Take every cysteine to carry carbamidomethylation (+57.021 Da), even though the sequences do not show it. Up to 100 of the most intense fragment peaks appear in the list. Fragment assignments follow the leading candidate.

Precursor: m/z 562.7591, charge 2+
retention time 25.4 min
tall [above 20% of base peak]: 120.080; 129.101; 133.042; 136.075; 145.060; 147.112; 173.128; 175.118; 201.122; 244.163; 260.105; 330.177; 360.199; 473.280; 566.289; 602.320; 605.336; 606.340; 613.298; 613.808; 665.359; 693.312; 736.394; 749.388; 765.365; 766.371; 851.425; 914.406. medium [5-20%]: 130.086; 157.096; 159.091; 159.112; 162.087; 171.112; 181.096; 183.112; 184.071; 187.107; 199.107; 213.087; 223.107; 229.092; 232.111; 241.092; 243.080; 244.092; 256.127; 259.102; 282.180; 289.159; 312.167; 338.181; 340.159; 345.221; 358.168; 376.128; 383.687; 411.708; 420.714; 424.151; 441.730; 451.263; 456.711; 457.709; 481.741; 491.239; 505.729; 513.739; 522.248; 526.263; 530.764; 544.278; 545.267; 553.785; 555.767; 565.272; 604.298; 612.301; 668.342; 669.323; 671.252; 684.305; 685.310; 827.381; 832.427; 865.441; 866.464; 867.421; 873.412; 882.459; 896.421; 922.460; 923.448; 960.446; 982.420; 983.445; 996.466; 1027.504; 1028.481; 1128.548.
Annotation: 175.118 (y1), 289.159 (y2), 360.199 (y3), 473.280 (y4), 602.320 (y5), 749.388 (y6), 896.421 (y7), 505.729 (y8^2), 229.092 (b2), 376.128 (b3), 832.427 (y7-CH4SO), 120.080 (imm F)
Ranked matches:
* NNM(+15.99)FELANR: probable, 90%
Theoretical neutral mass: 1123.5080 Da
Matched intensity: 16%
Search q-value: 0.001
Observed mass: 1123.504 Da
Order not fixed by the main ion series: none

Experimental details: Sample species: Caenorhabditis elegans. Recorded for this sample: material: embryos; treatment: heat stress (26 °C); extract: GFP-Trap immunoprecipitation. Protein cleavage by trypsin. The peptide ions were fragmented by HCD; the mass spectrometer was Orbitrap Exploris 480.